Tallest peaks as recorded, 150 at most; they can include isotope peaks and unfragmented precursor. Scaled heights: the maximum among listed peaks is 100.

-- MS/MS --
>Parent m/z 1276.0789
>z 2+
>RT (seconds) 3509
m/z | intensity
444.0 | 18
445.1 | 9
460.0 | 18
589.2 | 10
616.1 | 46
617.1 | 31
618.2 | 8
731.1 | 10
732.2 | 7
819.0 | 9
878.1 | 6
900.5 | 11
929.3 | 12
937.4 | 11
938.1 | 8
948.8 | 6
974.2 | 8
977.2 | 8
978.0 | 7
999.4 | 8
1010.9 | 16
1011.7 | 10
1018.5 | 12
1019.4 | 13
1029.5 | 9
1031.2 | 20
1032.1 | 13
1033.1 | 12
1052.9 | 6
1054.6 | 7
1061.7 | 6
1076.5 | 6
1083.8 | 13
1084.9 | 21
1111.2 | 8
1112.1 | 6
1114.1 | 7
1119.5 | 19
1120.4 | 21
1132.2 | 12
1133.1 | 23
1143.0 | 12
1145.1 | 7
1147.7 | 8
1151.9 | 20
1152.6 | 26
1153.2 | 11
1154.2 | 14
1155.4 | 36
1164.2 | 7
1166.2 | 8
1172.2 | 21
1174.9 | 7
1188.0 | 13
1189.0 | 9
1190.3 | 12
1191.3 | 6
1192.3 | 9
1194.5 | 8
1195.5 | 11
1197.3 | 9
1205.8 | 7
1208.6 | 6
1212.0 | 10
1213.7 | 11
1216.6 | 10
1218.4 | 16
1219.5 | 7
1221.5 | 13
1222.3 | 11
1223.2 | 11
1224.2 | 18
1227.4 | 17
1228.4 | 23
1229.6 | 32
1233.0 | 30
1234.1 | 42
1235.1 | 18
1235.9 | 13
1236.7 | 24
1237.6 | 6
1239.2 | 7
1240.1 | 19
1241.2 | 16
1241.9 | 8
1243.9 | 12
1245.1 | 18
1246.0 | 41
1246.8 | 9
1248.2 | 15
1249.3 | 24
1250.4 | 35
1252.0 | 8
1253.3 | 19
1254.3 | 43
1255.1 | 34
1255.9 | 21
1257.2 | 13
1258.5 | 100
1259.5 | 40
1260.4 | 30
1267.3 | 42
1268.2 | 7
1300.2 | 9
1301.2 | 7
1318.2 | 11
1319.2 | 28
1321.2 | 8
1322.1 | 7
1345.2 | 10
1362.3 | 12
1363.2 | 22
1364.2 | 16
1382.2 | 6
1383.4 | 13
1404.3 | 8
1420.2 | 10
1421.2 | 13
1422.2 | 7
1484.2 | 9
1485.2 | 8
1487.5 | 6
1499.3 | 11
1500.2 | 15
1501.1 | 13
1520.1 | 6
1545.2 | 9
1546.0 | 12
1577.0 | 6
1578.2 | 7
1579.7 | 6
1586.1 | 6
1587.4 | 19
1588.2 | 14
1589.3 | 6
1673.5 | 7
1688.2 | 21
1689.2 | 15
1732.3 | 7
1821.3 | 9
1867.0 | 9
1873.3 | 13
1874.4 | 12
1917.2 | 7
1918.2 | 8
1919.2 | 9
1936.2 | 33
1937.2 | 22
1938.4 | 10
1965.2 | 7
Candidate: EIAAFFGQTSHETTGGWDTAPDGR (high)
Molecular formula: C111H159N31O39 | Monoisotopic mass: 2550.1411 Da | Precursor mass error: +0.8 ppm | Intensity explained: 7% | Backbone bonds with an ion: 3 of 23
Ions assigned: y6 (616.1); y21 2+ (1119.5); y22 2+ (1155.4); p-H2O 2+ (1267.3)

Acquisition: Proteolysis: trypsin. Fragmentation was carried out by CID. Fragment m/z values are accurate only to about 0.5.